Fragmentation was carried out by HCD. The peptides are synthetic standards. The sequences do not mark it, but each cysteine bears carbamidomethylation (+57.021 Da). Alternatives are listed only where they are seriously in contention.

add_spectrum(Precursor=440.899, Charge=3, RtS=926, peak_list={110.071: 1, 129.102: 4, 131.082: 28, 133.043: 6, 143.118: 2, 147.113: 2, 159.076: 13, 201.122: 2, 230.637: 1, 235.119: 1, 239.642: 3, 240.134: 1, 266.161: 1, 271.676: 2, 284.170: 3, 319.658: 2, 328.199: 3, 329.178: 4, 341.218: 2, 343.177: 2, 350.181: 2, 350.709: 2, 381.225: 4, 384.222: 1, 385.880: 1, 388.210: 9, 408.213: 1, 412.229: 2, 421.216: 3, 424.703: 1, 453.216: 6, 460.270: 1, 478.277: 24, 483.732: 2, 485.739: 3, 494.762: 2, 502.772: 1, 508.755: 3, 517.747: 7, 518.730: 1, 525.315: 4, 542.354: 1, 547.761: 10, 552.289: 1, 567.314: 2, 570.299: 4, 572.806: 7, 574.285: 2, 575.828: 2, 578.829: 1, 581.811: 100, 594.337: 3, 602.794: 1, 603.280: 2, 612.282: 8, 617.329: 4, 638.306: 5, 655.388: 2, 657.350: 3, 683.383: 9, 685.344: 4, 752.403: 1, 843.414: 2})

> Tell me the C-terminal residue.
The residue is lysine (K).

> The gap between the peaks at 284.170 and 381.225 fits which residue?
Observed difference: 97.055. Matching residue: proline (P). Residue mass: 97.053.

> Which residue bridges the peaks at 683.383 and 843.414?
Between the peaks lies a gap of 160.031, matching cysteine (C) with carbamidomethylation, for which the residue mass is 160.031.

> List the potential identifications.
{"SAPRASLCPPHK": "99%"}

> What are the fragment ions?
immonium H 110.071, y1-H2O 129.102, a2 131.082, immonium C(cam) 133.043, y1 147.113, b2 159.076, int(SL) 201.122, int(PH) 235.119, y4++ 239.642, y2-H2O 266.161, y2 284.170, y5++ 319.658, y3 381.225, y10+++ 388.210, b4 412.229, y4-H2O 460.270, y4 478.277, int(PRASL) 525.315, b6-H2O 552.289, b6 570.299, y10-H2O++ 572.806, y10++ 581.811, y11++ 617.329, y5 638.306, a7 655.388, b7 683.383, int(PRASLC) 685.344, b8 843.414